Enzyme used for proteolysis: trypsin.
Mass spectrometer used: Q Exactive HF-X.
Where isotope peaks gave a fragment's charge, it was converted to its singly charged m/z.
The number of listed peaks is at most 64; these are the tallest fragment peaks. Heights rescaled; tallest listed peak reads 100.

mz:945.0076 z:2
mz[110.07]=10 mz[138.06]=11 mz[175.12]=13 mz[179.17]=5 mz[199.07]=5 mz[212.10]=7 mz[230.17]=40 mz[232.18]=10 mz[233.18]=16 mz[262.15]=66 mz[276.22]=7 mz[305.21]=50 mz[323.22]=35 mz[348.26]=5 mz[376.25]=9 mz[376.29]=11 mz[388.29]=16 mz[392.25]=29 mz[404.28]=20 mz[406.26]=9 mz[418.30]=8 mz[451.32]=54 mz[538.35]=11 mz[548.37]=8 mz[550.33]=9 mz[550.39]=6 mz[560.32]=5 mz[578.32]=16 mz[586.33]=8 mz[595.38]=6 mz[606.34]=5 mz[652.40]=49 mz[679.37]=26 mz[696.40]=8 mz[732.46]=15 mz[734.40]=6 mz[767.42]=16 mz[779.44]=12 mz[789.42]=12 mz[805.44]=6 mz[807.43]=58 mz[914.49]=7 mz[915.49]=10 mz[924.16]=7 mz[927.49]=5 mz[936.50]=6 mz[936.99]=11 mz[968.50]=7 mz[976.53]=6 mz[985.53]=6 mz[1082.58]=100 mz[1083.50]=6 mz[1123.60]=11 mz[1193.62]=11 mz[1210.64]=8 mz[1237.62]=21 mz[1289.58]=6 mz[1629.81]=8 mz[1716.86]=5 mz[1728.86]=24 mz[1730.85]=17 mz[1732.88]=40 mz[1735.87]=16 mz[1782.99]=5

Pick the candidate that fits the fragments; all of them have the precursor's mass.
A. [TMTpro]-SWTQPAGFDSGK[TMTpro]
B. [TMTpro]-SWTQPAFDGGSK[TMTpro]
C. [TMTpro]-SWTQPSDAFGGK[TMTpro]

Answer: B
The counts of b and y ions that match are 10 for A, 14 for B and 8 for C.

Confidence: near certain, 99%
Peak assignments: intact tag 305.21; b1 392.25; y1 451.32; y2 538.35; a2 550.33; b2-H2O 560.32; b2 578.32; y3 595.38; y4 652.40; b3 679.37; y5 767.42; a4 779.44; b4-H2O 789.42; b4 807.43; y6 914.49; precursor-NH3^2 936.50; precursor-NH3^2 13C 936.99; y7-NH3 968.50; y7 985.53; y8 1082.58; y9-NH3 1193.62; y9 1210.64; b8 1237.62